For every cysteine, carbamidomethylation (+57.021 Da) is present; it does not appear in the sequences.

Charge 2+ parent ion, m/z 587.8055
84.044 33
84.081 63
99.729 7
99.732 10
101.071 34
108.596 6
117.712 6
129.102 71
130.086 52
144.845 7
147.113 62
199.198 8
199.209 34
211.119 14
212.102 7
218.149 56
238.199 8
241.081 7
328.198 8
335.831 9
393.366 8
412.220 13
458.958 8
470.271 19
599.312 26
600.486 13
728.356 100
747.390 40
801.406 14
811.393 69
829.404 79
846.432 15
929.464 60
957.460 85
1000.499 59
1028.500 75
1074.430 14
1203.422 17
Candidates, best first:
1. ARLEEETQAK (0.99)
Modifications: none; Formula: C48H83N15O19; Bonds covered: 6 of 9; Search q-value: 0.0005; Measured neutral mass: 1173.596 Da
Annotated peaks: immonium E-H2O 84.044, immonium K-NH3 84.081, immonium Q 101.071, y1-H2O 129.102, y1-NH3 130.086, y1 147.113, b2-NH3 211.119, y2 218.149, y3-H2O 328.198, b4 470.271, b5 599.312, b6 728.356, a7 801.406, b7-H2O 811.393, b7 829.404, y8-H2O 929.464, b8 957.460, a9 1000.499, b9 1028.500

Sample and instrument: Species sampled: Schistosoma mansoni. Recorded for this sample: material: esophageal fragment of adult worm; time: adult, 45 days after mouse infection. The protease used was trypsin. MS/MS acquired on Q Exactive HF.